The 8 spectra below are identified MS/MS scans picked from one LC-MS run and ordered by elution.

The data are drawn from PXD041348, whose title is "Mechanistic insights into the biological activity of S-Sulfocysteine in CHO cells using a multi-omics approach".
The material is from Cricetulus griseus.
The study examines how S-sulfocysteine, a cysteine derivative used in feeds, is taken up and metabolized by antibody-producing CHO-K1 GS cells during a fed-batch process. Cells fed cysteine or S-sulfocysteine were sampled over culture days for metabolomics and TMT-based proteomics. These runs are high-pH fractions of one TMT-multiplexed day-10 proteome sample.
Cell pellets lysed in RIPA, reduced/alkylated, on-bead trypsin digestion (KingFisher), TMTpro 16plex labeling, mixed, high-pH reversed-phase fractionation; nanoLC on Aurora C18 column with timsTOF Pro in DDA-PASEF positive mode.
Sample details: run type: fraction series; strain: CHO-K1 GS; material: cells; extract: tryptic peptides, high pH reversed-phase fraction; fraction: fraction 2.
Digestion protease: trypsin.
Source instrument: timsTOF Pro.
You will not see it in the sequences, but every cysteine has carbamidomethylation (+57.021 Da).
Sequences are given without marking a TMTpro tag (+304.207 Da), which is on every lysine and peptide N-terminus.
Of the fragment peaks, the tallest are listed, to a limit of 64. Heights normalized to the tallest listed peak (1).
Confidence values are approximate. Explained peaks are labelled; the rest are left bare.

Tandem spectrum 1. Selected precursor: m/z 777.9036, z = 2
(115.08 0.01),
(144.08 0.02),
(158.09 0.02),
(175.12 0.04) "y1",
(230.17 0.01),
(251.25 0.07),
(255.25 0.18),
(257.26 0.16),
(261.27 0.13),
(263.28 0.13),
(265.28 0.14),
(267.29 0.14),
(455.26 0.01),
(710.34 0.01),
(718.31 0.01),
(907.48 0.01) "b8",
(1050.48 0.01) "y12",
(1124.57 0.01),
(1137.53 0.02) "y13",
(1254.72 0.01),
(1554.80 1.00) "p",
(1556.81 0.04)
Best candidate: LSSGGGGSSETVGR
Confidence: good
Not ruled out: n/a

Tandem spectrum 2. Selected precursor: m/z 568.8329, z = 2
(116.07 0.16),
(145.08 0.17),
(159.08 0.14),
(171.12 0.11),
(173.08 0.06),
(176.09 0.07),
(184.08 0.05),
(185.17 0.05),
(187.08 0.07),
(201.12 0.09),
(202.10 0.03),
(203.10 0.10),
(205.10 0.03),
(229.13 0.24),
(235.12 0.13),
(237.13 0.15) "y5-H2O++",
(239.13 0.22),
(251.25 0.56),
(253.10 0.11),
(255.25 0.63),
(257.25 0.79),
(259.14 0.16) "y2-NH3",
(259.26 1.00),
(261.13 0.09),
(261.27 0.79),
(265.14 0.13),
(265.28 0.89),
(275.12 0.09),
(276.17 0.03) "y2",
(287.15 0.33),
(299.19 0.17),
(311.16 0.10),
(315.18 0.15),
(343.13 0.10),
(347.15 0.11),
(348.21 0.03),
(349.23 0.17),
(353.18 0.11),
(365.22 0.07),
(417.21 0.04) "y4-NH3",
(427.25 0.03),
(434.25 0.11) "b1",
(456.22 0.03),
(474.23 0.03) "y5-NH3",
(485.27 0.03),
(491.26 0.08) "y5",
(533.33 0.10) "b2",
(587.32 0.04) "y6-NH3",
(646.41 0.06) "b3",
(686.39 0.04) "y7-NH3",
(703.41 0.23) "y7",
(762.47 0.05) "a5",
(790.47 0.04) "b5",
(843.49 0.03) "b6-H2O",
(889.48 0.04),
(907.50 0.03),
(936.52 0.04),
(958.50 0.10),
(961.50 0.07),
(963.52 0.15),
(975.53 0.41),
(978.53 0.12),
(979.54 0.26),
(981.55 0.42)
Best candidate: EVLGSATR
Confidence: good
Not ruled out: n/a

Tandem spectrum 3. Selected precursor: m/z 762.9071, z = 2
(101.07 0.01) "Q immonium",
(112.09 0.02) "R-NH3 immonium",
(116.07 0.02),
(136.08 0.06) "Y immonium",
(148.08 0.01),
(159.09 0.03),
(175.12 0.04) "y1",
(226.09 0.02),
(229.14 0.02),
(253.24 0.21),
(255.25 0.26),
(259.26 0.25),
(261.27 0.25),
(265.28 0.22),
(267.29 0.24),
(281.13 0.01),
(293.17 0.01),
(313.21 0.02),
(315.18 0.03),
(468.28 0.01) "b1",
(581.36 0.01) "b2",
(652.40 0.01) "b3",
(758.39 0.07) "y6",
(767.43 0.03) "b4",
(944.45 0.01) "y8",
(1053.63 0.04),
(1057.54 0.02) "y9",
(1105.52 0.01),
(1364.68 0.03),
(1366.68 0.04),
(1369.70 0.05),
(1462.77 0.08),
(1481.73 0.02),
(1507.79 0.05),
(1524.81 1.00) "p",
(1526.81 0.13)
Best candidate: YLADQNNQVR
Confidence: good
Not ruled out: n/a

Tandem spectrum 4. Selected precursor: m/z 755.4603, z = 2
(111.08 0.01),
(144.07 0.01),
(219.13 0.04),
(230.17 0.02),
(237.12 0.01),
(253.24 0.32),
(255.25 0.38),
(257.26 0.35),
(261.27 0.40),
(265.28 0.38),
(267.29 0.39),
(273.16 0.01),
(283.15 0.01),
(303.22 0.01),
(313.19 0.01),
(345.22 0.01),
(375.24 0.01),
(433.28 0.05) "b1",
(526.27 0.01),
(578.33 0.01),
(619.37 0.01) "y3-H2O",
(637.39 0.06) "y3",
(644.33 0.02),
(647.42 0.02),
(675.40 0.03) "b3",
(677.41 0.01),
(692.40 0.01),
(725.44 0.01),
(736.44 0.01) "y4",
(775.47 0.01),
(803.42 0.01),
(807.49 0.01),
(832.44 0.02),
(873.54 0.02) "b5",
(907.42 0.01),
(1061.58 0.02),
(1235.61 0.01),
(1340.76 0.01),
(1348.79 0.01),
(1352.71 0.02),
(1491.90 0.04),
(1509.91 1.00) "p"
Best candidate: QLEVVGEK
Confidence: good
Not ruled out: n/a

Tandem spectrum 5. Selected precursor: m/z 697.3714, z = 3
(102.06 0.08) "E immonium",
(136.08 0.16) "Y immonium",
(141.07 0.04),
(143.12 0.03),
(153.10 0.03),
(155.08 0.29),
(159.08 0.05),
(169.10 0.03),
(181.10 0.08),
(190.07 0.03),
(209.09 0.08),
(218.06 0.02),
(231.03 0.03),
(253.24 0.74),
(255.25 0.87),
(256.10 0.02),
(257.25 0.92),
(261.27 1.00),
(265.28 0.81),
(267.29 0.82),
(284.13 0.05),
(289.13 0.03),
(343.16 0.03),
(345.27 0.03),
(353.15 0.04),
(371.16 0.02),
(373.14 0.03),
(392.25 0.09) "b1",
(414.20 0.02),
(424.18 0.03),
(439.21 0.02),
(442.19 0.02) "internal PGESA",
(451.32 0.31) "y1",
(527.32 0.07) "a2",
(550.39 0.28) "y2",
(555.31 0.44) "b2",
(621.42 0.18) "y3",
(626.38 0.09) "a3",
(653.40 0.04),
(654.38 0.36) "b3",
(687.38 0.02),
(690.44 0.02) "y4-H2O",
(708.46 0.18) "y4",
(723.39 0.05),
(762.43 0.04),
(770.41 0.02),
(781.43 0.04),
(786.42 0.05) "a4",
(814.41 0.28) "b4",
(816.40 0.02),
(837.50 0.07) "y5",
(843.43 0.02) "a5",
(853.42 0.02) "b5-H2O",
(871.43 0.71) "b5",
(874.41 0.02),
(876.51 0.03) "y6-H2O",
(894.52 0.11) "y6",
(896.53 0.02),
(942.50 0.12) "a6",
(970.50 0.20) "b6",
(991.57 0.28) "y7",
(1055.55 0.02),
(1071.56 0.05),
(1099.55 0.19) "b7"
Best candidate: SYVCGVEPGESAVK
Confidence: firm
Not ruled out: n/a

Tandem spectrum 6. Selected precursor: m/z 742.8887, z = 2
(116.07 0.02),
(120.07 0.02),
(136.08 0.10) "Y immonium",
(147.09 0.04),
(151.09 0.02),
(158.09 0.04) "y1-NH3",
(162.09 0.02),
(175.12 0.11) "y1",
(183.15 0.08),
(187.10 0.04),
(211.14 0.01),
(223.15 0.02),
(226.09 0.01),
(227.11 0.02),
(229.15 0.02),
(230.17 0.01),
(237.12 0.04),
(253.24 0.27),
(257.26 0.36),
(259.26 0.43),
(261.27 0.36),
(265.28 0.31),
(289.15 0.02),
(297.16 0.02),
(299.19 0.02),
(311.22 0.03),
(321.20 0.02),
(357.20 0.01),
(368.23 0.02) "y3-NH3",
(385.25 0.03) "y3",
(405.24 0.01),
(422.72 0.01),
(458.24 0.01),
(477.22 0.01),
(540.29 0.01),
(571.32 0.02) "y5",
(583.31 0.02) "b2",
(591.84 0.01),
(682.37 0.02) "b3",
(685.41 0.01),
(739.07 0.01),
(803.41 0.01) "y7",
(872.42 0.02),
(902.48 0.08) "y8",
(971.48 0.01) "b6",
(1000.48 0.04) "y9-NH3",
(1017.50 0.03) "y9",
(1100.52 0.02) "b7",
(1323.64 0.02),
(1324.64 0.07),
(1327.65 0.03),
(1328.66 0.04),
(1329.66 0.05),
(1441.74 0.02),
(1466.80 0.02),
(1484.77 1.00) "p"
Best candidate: YDVMTGEPIR
Confidence: good
Not ruled out: n/a

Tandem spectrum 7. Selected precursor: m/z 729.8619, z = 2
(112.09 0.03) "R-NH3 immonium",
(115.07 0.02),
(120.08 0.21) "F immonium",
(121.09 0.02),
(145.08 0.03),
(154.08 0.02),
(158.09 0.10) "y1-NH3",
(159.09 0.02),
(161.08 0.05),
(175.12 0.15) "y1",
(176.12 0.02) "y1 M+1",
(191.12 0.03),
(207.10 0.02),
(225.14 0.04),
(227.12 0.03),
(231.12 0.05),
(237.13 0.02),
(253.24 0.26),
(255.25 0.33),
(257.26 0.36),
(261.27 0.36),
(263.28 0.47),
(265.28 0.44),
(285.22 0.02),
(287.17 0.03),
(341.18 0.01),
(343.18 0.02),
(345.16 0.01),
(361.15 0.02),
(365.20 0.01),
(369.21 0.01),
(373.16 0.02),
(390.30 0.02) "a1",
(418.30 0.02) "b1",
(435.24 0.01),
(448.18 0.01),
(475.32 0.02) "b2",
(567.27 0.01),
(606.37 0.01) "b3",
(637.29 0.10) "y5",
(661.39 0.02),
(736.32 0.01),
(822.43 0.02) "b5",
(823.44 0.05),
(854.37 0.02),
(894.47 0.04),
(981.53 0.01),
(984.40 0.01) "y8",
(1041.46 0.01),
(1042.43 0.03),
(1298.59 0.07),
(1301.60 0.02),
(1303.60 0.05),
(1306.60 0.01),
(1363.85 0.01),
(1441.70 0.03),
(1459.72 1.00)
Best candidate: LGMTDAFEDR
Confidence: good
Not ruled out: n/a

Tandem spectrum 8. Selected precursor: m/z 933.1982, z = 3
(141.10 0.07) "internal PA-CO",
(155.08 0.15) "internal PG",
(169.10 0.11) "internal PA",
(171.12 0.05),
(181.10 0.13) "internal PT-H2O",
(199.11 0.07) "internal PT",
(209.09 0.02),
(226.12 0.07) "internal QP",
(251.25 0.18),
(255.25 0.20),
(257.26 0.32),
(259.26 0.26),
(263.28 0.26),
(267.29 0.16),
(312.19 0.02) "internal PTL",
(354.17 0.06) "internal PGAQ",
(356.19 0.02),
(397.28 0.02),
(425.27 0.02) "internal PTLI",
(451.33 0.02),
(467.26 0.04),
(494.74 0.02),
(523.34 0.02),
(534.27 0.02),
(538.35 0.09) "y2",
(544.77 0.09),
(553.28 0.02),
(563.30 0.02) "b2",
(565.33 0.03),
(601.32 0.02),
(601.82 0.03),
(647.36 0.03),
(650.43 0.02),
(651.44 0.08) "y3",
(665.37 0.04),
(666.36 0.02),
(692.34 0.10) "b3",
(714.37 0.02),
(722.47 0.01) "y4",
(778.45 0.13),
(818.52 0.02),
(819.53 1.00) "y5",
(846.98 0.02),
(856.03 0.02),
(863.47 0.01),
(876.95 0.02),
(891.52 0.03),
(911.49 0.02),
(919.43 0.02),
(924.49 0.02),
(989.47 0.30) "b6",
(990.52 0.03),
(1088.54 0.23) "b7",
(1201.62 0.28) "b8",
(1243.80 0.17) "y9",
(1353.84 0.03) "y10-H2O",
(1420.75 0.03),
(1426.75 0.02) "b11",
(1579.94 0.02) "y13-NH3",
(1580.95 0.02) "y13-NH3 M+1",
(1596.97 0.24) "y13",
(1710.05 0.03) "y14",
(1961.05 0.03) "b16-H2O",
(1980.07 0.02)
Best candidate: EEEPEAVLPGAQPTLIPAISK
Confidence: firm
Not ruled out: n/a